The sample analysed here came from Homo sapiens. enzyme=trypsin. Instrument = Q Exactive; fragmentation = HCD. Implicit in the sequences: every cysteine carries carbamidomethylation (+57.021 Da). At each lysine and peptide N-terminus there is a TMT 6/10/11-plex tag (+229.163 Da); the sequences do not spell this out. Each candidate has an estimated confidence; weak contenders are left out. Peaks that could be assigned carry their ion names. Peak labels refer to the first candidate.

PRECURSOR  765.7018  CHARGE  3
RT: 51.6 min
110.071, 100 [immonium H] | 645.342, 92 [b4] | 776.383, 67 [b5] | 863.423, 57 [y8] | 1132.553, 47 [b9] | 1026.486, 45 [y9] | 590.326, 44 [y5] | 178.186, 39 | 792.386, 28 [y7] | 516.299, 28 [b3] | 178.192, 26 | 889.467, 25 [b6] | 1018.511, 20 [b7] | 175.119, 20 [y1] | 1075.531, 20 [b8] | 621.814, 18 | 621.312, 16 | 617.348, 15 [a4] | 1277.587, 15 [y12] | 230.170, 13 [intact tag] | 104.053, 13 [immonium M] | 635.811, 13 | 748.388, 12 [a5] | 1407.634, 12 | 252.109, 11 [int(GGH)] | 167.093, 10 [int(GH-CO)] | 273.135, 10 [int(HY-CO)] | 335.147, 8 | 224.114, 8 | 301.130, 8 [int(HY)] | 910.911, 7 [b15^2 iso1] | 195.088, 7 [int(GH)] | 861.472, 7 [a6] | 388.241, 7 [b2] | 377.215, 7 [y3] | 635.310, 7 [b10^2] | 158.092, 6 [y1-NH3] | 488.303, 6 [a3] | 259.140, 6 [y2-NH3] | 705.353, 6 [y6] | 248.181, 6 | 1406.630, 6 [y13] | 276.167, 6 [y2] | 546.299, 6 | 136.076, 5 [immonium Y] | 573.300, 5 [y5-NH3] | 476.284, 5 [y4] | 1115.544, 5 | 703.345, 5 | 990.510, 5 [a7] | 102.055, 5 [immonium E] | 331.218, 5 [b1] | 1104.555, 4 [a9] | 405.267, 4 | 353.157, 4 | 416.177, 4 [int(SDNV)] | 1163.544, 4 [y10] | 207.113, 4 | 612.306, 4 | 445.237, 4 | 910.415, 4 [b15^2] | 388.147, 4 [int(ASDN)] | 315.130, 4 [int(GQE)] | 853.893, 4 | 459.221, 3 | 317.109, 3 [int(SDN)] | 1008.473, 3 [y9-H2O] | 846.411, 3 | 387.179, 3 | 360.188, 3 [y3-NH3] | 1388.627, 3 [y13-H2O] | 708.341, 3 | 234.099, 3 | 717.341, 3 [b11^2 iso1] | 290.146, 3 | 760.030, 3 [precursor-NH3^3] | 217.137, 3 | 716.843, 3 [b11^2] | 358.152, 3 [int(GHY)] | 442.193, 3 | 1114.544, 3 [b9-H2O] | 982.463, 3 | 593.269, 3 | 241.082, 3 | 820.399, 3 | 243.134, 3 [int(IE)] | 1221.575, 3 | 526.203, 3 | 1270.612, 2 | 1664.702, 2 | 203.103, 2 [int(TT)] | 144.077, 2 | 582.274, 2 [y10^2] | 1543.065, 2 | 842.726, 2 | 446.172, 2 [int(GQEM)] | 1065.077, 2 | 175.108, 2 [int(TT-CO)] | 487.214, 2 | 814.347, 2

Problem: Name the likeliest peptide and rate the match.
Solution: TGQEMIEGGHYASDNVTTR
Estimated confidence: high, 99%

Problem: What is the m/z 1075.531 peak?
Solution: The ion b8 accounts for m/z 1075.531: the first 8 residues (TGQEMIEG), charge 1+.

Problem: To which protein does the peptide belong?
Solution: Spectrin alpha chain, erythrocytic 1 (SPTA1, P02549), residues 643 to 661.

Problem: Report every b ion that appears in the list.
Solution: b1, b2, b3, b4, b5, b6, b7, b8, b9, b10, b11 and b15.

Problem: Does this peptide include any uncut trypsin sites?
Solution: Missed sites: 0.